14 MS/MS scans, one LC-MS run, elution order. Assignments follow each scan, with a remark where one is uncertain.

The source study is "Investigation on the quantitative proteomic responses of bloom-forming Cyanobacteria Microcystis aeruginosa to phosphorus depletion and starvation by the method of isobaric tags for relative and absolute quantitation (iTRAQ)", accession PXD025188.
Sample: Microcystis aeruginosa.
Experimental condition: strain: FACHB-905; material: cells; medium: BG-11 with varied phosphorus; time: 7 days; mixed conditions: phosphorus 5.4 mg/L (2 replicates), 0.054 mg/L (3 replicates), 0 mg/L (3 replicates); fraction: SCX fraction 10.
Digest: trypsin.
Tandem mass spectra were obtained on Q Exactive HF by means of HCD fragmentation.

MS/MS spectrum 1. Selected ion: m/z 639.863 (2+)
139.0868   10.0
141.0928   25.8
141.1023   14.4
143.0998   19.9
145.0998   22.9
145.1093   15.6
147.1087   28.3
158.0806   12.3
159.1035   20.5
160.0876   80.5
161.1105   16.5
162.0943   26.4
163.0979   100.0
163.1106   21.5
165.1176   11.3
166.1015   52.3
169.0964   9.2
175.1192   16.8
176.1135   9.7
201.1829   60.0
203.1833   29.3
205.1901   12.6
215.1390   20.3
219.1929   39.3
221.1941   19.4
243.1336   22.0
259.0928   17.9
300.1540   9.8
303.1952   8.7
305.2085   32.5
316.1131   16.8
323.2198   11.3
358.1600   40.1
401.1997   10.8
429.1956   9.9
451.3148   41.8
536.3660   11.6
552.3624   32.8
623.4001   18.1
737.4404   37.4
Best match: IEDALNATK[+304.2054] (50%); else LEDAINATK[+304.2054] (50%)
Mass alone cannot separate the I and L versions.
Ions assigned under the best match:
451.3148 y1
358.1600 b3
737.4404 y4
552.3624 y2
305.2085 intact tag
243.1336 b2
215.1390 a2
623.4001 y3
316.1131 int(EDA)
401.1997 a4
429.1956 b4
300.1540 int(DAL)

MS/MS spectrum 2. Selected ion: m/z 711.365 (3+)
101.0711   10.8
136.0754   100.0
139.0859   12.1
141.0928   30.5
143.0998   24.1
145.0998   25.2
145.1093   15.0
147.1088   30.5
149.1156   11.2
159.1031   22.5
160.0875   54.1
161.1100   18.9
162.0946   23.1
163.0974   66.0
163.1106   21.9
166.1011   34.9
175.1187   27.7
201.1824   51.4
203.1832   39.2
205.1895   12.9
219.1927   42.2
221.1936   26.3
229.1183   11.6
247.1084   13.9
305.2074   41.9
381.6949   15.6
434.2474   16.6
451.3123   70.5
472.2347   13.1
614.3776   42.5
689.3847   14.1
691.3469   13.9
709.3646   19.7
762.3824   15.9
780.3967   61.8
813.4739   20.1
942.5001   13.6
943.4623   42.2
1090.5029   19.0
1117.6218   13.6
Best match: [+304.2054]-ESSTSYMVEAQYK[+304.2054] picked at isotope +1 (99%)
Ions assigned:
136.0754 immonium Y
451.3123 y1
614.3776 y2
813.4739 y4
709.3646 b4
1090.5029 b7
434.2474 b1
762.3824 y10 2+
691.3469 b4-H2O
942.5001 y5
101.0711 immonium Q

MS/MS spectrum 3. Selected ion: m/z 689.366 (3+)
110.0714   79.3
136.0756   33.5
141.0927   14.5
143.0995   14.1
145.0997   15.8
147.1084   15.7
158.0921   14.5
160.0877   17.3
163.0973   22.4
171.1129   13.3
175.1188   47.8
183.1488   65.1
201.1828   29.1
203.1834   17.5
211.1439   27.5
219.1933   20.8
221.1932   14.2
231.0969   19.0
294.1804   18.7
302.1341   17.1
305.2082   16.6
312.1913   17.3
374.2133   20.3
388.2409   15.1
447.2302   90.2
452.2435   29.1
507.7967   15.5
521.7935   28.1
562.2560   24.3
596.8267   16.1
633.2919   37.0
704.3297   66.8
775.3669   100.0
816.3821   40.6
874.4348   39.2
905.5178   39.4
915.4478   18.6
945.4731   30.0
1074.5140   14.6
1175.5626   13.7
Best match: M[+15.9949]K[+304.2054]TPLTEAVAAADSQGR (99%)
Ions assigned:
775.3669 y8
447.2302 y4
704.3297 y7
183.1488 int(PL-CO)
175.1188 y1
874.4348 y9
633.2919 y6
945.4731 y10
211.1439 int(PL)
562.2560 y5
231.0969 int(TE)
294.1804 int(TPL-H2O)
312.1913 int(TPL)
302.1341 int(TEA)
596.8267 b8 2+
1074.5140 y11
158.0921 y1-NH3
1175.5626 y12
171.1129 int(AV)

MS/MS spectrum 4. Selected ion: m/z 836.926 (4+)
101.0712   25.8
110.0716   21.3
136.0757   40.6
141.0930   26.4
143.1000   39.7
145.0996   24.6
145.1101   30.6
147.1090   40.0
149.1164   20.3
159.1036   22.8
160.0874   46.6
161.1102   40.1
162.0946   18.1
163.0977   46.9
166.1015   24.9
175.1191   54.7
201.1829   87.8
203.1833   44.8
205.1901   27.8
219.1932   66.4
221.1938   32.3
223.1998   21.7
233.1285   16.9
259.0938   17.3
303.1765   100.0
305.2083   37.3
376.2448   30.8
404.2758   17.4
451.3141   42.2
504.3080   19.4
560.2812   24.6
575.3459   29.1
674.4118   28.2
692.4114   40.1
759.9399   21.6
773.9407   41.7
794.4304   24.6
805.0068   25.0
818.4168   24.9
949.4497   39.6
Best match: [+304.2054]-AQAVYNK[+304.2054]YPYTTQMQGANFAADQR (90%)
Ions assigned:
303.1765 y2
175.1191 y1
773.9407 b8 2+
136.0757 immonium Y
692.4114 b7 2+
949.4497 y9
376.2448 b1
575.3459 b3
674.4118 b4
101.0712 immonium Q
560.2812 y5
504.3080 b2

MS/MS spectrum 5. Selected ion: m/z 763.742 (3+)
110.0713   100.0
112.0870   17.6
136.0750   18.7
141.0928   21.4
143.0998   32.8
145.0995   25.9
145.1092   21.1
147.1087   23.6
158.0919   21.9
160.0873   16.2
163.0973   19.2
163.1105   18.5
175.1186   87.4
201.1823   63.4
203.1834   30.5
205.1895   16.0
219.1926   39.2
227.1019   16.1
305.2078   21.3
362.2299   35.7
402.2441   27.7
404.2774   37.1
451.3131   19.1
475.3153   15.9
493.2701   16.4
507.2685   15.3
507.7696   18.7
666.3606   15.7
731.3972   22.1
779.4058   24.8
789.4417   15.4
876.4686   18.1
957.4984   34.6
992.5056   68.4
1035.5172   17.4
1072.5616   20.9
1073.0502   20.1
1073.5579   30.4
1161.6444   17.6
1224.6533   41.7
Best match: [+304.2054]-GIC[+57.0215]C[+57.0215]LRPGLPEISENIR picked at isotope +1 (90%)
Ions assigned:
175.1186 y1
992.5056 b15-NH3 2+
1224.6533 y11
362.2299 b1
957.4984 y8
402.2441 y3
779.4058 b11 2+
731.3972 y6
158.0919 y1-NH3
112.0870 immonium R-NH3
475.3153 b2
666.3606 b9 2+

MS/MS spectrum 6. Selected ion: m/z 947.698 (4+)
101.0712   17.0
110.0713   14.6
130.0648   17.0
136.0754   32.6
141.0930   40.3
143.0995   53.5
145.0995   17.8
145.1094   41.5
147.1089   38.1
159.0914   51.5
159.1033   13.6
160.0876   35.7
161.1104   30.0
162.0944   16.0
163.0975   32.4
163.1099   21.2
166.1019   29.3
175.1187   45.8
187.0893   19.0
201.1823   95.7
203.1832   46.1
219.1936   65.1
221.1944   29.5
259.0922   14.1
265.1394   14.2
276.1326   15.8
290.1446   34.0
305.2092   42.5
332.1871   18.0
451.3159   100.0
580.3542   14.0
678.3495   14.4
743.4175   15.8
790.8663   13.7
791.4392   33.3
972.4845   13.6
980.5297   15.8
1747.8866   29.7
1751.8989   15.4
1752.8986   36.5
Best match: [+304.2054]-NC[+57.0215]VIYTGTHDN[+0.9840]NTTVGWFQDNANDYEK[+304.2054] picked at isotope +2 (60%); else [+304.2054]-NC[+57.0215]VIYTGTHDNNTTVGWFQDNANDYEK[+304.2054] picked at isotope +3 (15%); else [+304.2054]-NC[+57.0215]VIYTGTHDNN[+0.9840]TTVGWFQDNANDYEK[+304.2054] picked at isotope +2 (5%)
The 1 Da shift has two readings: isotope or deamidation.
Ions assigned under the best match:
451.3159 y1
159.0914 immonium W
305.2092 intact tag
791.4392 b4
136.0754 immonium Y
101.0712 immonium Q
743.4175 y3
110.0713 immonium H
678.3495 b3
580.3542 y2
790.8663 b11 2+
972.4845 y5

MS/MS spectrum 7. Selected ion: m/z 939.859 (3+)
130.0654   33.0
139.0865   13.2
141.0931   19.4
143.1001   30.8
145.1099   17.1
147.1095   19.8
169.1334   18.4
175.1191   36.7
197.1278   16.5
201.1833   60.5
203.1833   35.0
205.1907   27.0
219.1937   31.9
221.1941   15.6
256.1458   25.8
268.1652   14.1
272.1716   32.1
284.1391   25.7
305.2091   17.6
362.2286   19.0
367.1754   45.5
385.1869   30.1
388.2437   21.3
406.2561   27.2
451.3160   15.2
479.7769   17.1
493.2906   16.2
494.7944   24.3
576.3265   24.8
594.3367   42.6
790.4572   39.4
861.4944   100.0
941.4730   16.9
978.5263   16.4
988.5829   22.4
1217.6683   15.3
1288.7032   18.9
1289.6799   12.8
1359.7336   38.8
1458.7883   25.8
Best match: [+304.2054]-TSTPVAPWTIVAANDK[+304.2054]YFAR picked at isotope +1 (99%)
Ions assigned:
861.4944 b6
367.1754 int(PWT-H2O)
594.3367 b3
790.4572 b5
1359.7336 y9
175.1191 y1
385.1869 int(PWT)
406.2561 b1
1458.7883 y10
284.1391 int(PW)
576.3265 b3-H2O
494.7944 y5 2+
988.5829 y5
1288.7032 y8
169.1334 int(PV-CO)
305.2091 intact tag
197.1278 int(PV)
978.5263 y14 2+
493.2906 b2
1217.6683 y7
268.1652 int(PVA)

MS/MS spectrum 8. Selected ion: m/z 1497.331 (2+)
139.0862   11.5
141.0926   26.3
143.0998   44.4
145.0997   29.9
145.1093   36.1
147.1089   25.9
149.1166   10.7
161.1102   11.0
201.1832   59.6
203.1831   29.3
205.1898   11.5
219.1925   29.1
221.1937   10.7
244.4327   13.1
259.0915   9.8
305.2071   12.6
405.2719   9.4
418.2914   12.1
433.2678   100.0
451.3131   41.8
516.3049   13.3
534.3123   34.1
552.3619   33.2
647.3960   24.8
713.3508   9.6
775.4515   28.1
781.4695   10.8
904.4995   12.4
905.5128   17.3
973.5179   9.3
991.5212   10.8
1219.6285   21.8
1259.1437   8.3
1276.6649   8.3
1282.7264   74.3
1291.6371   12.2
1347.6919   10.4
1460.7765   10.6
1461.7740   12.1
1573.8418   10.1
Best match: [+304.2054]-QTLQESVEGALLHPQLYTQTK[+304.2054] picked at isotope +1 (99%)
Ions assigned:
433.2678 b1
1282.7264 y8
451.3131 y1
534.3123 b2
552.3619 y2
775.4515 b4
647.3960 b3
1219.6285 b8
516.3049 b2-H2O
305.2071 intact tag
904.4995 b5
1461.7740 b11 M+1
991.5212 b6
781.4695 y4
1460.7765 b11
1347.6919 b10
1573.8418 b12
405.2719 a1
973.5179 b6-H2O
1276.6649 b9

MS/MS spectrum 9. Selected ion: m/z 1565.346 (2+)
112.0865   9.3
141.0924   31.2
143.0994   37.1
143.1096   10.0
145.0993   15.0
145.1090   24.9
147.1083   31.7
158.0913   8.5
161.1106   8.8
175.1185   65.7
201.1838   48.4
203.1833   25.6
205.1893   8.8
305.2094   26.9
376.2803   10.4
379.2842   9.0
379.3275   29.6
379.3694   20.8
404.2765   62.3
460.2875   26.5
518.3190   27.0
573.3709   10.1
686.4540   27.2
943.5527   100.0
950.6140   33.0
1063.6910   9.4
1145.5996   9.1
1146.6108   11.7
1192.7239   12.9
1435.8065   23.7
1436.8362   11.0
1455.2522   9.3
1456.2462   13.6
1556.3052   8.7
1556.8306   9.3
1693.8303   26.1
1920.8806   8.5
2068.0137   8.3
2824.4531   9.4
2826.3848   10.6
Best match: [+304.2054]-VNK[+304.2054]LEQDQFC[+57.0215]ISDQEILTLAR picked at isotope +1 (98%)
Ions assigned:
943.5527 y8
175.1185 y1
404.2765 b1
950.6140 b3
686.4540 y6
518.3190 b2
305.2094 intact tag
460.2875 y4
1693.8303 y14
1435.8065 b7
1192.7239 b5
1146.6108 y10 M+1
376.2803 a1
573.3709 y5
1063.6910 b4
112.0865 immonium R-NH3
1145.5996 y10
1556.3052 precursor-NH3 2+
158.0913 y1-NH3

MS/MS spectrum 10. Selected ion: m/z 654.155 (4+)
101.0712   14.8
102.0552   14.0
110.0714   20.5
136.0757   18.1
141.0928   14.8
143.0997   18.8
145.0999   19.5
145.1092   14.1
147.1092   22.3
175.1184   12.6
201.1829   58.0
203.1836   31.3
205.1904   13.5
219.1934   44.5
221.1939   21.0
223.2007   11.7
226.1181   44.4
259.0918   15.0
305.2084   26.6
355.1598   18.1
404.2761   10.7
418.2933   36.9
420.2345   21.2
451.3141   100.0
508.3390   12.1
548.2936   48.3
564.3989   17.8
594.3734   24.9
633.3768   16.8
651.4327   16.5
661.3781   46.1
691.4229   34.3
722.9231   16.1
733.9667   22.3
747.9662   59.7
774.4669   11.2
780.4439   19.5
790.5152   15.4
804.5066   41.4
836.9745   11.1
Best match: [+304.2054]-LLQENLRPLLLPQESIK[+304.2054] picked at isotope +1 (90%)
Ions assigned:
451.3141 y1
747.9662 b10 2+
804.5066 b11 2+
418.2933 b1
691.4229 b9 2+
305.2084 intact tag
355.1598 int(PQE)
564.3989 y2
651.4327 y3
101.0712 immonium Q
102.0552 immonium E

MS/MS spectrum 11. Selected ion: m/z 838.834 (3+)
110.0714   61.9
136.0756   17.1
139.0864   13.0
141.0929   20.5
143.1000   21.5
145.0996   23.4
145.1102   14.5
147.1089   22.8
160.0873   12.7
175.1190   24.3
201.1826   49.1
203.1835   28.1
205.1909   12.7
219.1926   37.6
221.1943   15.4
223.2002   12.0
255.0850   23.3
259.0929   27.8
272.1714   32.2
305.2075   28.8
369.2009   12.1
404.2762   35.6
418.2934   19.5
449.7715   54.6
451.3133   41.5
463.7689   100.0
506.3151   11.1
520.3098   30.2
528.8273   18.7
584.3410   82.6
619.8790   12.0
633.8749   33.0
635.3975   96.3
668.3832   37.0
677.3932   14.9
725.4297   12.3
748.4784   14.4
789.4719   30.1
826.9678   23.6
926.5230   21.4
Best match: [+304.2054]-VTLGGGHLQVSLADLLPSK[+304.2054] picked at isotope +1 (99%)
Ions assigned:
463.7689 b7 2+
635.3975 y3
584.3410 b9 2+
110.0714 immonium H
451.3133 y1
668.3832 b11-H2O 2+
404.2762 b1
633.8749 b10 2+
520.3098 b8 2+
789.4719 b6
826.9678 b14 2+
926.5230 b7
677.3932 b11 2+
748.4784 y4
725.4297 b12-NH3 2+

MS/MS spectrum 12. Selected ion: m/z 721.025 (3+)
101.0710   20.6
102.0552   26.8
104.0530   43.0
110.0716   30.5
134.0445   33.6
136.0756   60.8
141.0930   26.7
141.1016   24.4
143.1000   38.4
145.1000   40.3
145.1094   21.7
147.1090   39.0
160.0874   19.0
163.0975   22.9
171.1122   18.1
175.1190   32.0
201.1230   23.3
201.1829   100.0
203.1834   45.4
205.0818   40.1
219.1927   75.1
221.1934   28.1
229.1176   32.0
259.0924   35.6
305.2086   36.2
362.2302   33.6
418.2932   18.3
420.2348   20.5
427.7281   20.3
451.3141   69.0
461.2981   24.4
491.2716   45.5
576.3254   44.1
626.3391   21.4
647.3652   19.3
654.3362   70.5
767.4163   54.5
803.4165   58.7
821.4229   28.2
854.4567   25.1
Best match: [+304.2054]-GEYLSSSQLDALSAMVAD (90%)
Ions assigned:
654.3362 b3
136.0756 immonium Y
767.4163 b4
491.2716 b2
104.0530 immonium M
205.0818 y2
305.2086 intact tag
134.0445 y1
362.2302 b1
102.0552 immonium E
854.4567 b5
626.3391 a3
101.0710 immonium Q

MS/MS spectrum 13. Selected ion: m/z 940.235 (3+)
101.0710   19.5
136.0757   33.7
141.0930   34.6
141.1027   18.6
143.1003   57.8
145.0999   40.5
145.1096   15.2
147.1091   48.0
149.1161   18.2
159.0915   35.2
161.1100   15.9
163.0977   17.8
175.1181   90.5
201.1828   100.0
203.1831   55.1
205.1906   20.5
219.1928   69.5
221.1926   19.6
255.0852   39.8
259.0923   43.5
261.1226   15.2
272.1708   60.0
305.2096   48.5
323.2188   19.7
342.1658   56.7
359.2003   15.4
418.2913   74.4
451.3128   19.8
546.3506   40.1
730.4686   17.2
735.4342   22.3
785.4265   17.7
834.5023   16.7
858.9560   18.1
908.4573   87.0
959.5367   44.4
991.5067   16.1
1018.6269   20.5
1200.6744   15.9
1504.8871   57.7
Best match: [+304.2054]-IGAIADNLQLPYLLGAVK[+304.2054]PSR picked at isotope +1 (90%)
Ions assigned:
175.1181 y1
418.2913 b1
1504.8871 y11
305.2096 intact tag
959.5367 b7
546.3506 b3
136.0757 immonium Y
1018.6269 y7
101.0710 immonium Q
730.4686 b5
1200.6744 b9
359.2003 y3

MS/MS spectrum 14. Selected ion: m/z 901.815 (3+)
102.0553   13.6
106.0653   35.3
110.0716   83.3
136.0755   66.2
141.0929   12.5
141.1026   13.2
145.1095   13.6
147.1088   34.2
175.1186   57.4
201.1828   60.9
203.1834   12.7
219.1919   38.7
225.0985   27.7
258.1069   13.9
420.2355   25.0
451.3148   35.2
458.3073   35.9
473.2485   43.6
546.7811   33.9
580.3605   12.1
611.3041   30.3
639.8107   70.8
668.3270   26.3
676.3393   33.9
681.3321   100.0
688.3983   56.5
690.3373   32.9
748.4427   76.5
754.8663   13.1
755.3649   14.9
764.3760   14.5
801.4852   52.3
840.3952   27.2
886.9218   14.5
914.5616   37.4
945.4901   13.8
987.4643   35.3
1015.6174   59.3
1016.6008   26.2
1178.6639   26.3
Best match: [+304.2054]-DYEQFLQELISHFPAEK[+304.2054] picked at isotope +1 (85%)
Ions assigned:
110.0716 immonium H
748.4427 y4
136.0755 immonium Y
987.4643 b5
451.3148 y1
840.3952 b4
420.2355 b1
102.0553 immonium E
580.3605 y2